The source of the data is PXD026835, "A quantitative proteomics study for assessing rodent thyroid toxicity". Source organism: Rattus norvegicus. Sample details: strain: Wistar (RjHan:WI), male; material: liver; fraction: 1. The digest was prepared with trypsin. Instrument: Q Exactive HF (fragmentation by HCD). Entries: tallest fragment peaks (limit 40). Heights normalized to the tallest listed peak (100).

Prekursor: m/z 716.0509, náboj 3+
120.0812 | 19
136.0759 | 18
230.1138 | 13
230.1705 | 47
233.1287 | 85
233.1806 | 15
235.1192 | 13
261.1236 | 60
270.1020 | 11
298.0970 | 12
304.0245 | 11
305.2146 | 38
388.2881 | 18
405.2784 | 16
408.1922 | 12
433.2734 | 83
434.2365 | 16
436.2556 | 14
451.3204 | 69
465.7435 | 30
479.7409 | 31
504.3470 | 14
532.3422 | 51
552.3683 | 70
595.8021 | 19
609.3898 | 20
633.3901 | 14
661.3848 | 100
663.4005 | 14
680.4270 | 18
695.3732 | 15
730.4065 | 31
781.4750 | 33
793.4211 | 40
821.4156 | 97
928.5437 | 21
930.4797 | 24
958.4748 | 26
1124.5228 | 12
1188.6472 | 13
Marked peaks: y1 451.32 | y2 552.37 | y3 680.43 | y4 781.48 | y5 928.54 | b1 433.27 | b2 532.34 | b3 661.38 | b4 821.42 | b5 958.47 | b5++ 479.74 | y3-NH3 663.40 | a1 405.28 | a2 504.35 | a3 633.39 | a4 793.42 | a5 930.48 | int. TQ 230.11 | int. PY-CO 233.13 | int. HP 235.12 | int. PY 261.12 | int. C[Carbamidomethyl]H-CO 270.10 | int. C[Carbamidomethyl]H 298.10 | int. PYF 408.19 | imm. F 120.08 | imm. Y 136.08 | cleaved tag 305.21
Ranked matches:
1) [TMTpro]-QVEC[Carbamidomethyl]HPYFTQTK[TMTpro] - 0.90
Modifications: a TMTpro tag on the N-terminus, carbamidomethylation on C4 and a TMTpro tag on K12 | Bond coverage: 10 of 11 | From protein: Aldo-keto reductase family 1 member D1 (Akr1d1, P31210) | Protein positions: 192-203 | Observed mass: 2145.131 Da